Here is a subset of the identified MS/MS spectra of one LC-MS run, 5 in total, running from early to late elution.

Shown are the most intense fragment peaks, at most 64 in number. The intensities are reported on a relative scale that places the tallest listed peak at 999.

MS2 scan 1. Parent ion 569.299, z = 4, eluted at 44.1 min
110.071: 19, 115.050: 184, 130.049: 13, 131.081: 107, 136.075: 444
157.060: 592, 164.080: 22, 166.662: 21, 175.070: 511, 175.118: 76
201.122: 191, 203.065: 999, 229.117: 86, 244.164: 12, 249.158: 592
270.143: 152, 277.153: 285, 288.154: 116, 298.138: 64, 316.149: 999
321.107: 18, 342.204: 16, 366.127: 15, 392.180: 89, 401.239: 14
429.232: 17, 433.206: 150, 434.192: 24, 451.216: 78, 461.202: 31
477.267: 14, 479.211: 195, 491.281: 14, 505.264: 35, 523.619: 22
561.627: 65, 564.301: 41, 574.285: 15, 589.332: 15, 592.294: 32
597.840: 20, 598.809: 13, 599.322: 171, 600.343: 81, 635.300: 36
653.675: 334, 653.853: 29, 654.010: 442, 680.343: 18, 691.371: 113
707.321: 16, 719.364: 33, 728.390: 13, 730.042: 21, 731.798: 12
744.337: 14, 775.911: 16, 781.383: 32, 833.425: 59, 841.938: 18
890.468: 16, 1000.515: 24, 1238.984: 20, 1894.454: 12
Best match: SDIYLDLMEGRPQRPTNLR
Probability: 99%
Peak assignments: 136.075 (imm Y); 175.070 (a2); 175.118 (y1); 201.122 (internal DI-CO); 203.065 (b2); 229.117 (internal DI); 249.158 (internal IY-CO); 277.153 (internal IY); 288.154 (a3); 298.138 (b3-H2O); 316.149 (b3); 392.180 (internal DIY); 451.216 (a4); 461.202 (b4-H2O); 479.211 (b4); 491.281 (y8²⁺); 505.264 (internal DIYL); 561.627 (y14³⁺); 564.301 (a5); 574.285 (b5-H2O); 589.332 (y10-NH3²⁺); 592.294 (b5); 597.840 (y10²⁺); 599.322 (y15³⁺); 600.343 (y5); 653.675 (y16³⁺); 653.853 (y11-NH3²⁺); 654.010 (y16³⁺ iso1); 691.371 (y17³⁺); 707.321 (b6); 719.364 (y12-NH3²⁺); 775.911 (y13-NH3²⁺); 833.425 (y14-NH3²⁺); 841.938 (y14²⁺)

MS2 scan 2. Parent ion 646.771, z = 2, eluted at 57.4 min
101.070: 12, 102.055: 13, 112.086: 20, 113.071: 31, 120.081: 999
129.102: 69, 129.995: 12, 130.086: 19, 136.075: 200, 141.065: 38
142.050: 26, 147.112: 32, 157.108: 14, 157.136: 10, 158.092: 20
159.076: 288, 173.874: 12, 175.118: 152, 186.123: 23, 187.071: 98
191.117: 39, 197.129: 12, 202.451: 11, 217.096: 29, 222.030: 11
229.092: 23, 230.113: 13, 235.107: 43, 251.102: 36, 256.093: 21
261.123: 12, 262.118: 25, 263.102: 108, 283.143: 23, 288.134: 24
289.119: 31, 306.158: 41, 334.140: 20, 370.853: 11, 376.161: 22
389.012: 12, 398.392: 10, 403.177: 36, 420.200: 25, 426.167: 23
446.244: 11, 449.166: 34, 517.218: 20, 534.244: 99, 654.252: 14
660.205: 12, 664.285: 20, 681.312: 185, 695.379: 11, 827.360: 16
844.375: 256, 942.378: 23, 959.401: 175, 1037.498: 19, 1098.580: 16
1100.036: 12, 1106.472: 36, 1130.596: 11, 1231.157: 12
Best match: N(+0.98)AFDYFNNMR
Probability: 99%
Peak assignments: 112.086 (imm R-NH3); 120.081 (imm F); 136.075 (imm Y); 157.108 (y1-H2O); 158.092 (y1-NH3); 159.076 (a2); 175.118 (y1); 187.071 (b2); 229.092 (internal NN); 235.107 (internal FD-CO); 262.118 (internal FN); 263.102 (internal FD); 306.158 (y2); 334.140 (b3); 376.161 (internal FNN); 403.177 (y3-NH3); 420.200 (y3); 426.167 (internal FDY); 449.166 (b4); 517.218 (y4-NH3); 534.244 (y4); 664.285 (y5-NH3); 681.312 (y5); 844.375 (y6); 942.378 (y7-NH3); 959.401 (y7); 1106.472 (y8)

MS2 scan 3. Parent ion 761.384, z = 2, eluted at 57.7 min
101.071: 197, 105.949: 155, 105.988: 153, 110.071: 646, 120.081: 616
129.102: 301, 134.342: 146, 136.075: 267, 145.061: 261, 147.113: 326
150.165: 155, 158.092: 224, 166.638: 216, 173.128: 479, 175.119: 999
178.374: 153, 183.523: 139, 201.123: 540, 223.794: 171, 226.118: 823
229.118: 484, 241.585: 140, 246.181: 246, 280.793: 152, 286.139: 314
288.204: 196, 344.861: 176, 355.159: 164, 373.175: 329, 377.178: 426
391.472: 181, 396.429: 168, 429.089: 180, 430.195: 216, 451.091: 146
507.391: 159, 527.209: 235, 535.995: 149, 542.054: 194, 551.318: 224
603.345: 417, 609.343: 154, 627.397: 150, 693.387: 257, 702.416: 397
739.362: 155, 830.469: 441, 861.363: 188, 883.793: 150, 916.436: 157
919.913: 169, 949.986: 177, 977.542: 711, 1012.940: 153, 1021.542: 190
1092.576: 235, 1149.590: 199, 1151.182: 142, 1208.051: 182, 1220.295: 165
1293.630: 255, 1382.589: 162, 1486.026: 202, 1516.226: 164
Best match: IDGSGN(+0.98)FQVLLSDR
Probability: 99%
Peak assignments: 101.071 (imm Q); 120.081 (imm F); 145.061 (internal GS); 158.092 (y1-NH3); 175.119 (y1); 201.123 (a2); 229.118 (b2); 286.139 (b3); 355.159 (b4-H2O); 373.175 (b4); 377.178 (y3); 430.195 (b5); 527.209 (b6-H2O); 603.345 (y5); 702.416 (y6); 830.469 (y7); 977.542 (y8); 1092.576 (y9); 1149.590 (y10)

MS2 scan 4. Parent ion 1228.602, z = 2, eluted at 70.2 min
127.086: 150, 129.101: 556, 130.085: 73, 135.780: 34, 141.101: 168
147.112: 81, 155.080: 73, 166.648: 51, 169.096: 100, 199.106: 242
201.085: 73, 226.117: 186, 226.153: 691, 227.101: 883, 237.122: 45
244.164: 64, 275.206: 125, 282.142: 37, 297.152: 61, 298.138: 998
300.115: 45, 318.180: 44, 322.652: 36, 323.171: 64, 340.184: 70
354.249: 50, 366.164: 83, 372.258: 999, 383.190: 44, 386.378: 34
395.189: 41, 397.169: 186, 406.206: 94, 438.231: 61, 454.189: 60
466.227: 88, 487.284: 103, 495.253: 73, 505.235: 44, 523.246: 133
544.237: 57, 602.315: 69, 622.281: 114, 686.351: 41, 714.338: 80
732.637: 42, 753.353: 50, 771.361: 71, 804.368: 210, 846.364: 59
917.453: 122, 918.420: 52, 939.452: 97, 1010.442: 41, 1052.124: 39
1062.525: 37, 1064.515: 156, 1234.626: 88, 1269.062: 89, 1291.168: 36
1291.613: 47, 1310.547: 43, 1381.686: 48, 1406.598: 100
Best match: (+43.01)-IPEAPAGPPSDFGLFLSDDDPKK
Probability: 99%
Peak assignments: 129.101 (a1); 130.085 (y1-NH3); 147.112 (y1); 226.117 (internal PAG); 226.153 (a2); 275.206 (y2); 282.142 (internal PPS); 297.152 (internal APAG); 298.138 (internal PEA); 300.115 (internal PSD); 318.180 (internal FGL); 323.171 (internal PAGP); 354.249 (y3-H2O); 372.258 (y3); 383.190 (b3); 395.189 (internal PEAP); 397.169 (internal PPSD); 466.227 (internal PEAPA); 487.284 (y4); 523.246 (internal PEAPAG); 544.237 (internal PPSDF); 602.315 (y5); 804.368 (y7); 917.453 (y8); 1064.515 (y9); 1234.626 (y11); 1381.686 (y12)

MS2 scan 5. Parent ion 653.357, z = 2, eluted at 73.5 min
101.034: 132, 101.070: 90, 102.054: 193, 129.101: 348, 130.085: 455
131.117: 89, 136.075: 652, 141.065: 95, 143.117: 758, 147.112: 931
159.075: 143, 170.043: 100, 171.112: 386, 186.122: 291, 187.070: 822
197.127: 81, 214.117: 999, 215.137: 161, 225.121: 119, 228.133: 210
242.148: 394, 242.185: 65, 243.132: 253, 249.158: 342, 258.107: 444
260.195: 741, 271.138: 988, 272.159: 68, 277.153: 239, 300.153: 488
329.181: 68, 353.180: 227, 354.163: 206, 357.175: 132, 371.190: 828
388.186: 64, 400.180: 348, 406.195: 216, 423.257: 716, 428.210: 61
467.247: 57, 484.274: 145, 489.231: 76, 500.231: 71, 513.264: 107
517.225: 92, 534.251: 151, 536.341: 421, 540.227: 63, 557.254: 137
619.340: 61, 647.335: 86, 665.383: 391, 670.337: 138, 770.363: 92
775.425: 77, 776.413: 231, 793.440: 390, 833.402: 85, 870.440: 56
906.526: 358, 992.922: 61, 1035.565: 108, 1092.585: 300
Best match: (+43.01)-GLGELQELYLK
Probability: 99%
Peak assignments: 101.034 (b1); 101.070 (imm Q); 102.054 (imm E); 129.101 (y1-H2O); 130.085 (y1-NH3); 136.075 (imm Y); 143.117 (internal LG-CO); 147.112 (y1); 159.075 (internal GE-CO); 171.112 (internal LG); 186.122 (a2); 187.070 (internal GE); 214.117 (b2); 215.137 (internal EL-CO); 225.121 (internal EL-H2O); 242.148 (internal LQ); 242.185 (y2-H2O); 243.132 (internal EL); 249.158 (internal LY-CO); 258.107 (internal QE); 260.195 (y2); 271.138 (b3); 277.153 (internal LY); 300.153 (internal LGE); 353.180 (internal ELQ-H2O); 371.190 (internal ELQ); 388.186 (internal ELY-H2O); 400.180 (b4); 406.195 (internal ELY); 423.257 (y3); 428.210 (internal GELQ); 484.274 (internal LQEL); 500.231 (internal ELQE); 513.264 (b5); 534.251 (internal QELY); 536.341 (y4); 665.383 (y5); 770.363 (b7); 775.425 (y6-H2O); 776.413 (y6-NH3); 793.440 (y6); 906.526 (y7); 1035.565 (y8); 1092.585 (y9)

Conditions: The material is from Homo sapiens. The sample: clinical group: histologically normal; time: adult; material: platelets; extract: basic reversed-phase peptide fractionation; method: basic reversed-phase fractionation, LTQ Orbitrap Velos; fraction: 13. enzyme=trypsin. Peptide fragmentation: HCD.